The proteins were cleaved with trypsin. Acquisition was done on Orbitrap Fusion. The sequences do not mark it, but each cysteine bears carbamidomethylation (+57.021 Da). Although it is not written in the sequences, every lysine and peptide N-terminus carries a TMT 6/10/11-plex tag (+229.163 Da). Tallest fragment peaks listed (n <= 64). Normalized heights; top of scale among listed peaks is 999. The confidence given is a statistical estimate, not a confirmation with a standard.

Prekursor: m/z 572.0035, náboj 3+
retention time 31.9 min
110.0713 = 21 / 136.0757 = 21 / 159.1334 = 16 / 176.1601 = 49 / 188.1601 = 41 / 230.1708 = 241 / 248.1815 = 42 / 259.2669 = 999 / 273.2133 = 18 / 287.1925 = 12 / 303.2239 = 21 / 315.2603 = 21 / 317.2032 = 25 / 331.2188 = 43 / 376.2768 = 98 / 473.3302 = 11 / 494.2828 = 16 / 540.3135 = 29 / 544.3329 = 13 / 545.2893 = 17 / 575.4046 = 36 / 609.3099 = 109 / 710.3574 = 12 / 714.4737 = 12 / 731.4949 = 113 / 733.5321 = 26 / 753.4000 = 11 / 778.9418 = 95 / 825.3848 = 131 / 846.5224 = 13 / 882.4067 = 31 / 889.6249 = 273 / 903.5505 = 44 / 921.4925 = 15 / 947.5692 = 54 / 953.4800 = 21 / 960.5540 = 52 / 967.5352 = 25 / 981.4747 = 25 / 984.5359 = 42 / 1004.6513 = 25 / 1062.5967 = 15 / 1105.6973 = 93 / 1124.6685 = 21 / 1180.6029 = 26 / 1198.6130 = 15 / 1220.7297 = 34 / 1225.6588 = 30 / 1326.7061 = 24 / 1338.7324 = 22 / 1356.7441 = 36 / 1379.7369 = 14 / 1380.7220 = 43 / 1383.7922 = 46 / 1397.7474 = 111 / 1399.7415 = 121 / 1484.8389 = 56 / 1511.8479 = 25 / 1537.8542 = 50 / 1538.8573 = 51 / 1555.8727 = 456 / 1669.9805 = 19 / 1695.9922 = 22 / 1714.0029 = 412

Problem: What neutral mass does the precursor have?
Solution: From (m/z − 1.00728) × 3 we get 1712.989 Da.

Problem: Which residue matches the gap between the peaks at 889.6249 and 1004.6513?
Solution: Subtraction gives 115.0264, which matches the residue mass of aspartate (D) (115.0269).

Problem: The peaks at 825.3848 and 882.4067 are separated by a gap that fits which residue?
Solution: Delta = 57.0219; match: glycine (G) (residue mass 57.0215).

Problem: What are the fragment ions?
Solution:
imm Y 136.0757
cleaved tag 230.1708
a1 303.2239
b1 331.2188
y1 376.2768
b2 494.2828
b3 609.3099
b4 710.3574
y2 733.5321
b5 825.3848
b6 882.4067
y4 889.6249
a7 953.4800
b7 981.4747
y5 1004.6513
y6 1105.6973
y7 1220.7297
b8 1338.7324
y8 1383.7922
p 1714.0029

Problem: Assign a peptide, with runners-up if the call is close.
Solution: TYDTDGVKK
Assignment confidence: very high

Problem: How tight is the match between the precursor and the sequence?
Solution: Calculated m/z 572.0045 implies an error of -1.8 ppm.

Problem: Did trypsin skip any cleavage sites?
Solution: Number missed: 1, directly after K8.

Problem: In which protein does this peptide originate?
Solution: Uncharacterized MFS-type transporter YitG (yitG, Q796Q1), residues 247 to 255.